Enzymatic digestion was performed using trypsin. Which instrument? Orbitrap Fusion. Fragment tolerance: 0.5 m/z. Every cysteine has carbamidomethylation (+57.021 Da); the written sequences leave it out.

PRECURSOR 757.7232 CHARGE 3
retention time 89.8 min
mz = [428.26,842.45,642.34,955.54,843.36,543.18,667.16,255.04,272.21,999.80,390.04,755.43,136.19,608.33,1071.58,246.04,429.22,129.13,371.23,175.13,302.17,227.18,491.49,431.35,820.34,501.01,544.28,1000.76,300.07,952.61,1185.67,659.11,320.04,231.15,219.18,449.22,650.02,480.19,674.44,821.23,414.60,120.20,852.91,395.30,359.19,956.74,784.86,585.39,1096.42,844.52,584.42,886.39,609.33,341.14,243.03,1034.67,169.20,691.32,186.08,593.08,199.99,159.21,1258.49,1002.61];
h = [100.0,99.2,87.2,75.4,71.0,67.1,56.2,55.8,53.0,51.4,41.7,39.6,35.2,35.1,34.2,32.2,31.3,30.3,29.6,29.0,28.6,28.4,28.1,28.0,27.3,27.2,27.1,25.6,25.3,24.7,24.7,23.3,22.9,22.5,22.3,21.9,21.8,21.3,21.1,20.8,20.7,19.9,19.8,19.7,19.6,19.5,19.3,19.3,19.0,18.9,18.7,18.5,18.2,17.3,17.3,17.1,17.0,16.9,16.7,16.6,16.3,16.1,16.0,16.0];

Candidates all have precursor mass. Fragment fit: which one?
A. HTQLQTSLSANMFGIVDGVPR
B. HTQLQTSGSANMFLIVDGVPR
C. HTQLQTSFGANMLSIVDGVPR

HTQLQTSFGANMLSIVDGVPR, listed as C. Per candidate, the matched b and y ions number 14 for A, 14 for B and 21 for C.

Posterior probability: 99%
Ion assignments: 428.26 = y4 | 842.45 = y8 | 642.34 = y6 | 955.54 = y9 | 543.18 = y5 | 272.21 = y2 | 755.43 = y7 | 608.33 = b5 | 1071.58 = b10 | 429.22 = y4 13C | 371.23 = y3 | 175.13 = y1 | 501.01 = b9^2+ | 544.28 = y5 13C | 1185.67 = b11 | 659.11 = b12^2+ | 650.02 = b12-H2O^2+ | 480.19 = b4 | 584.42 = b11-H2O^2+ | 609.33 = b5 13C | 691.32 = b6-H2O | 186.08 = y3^2+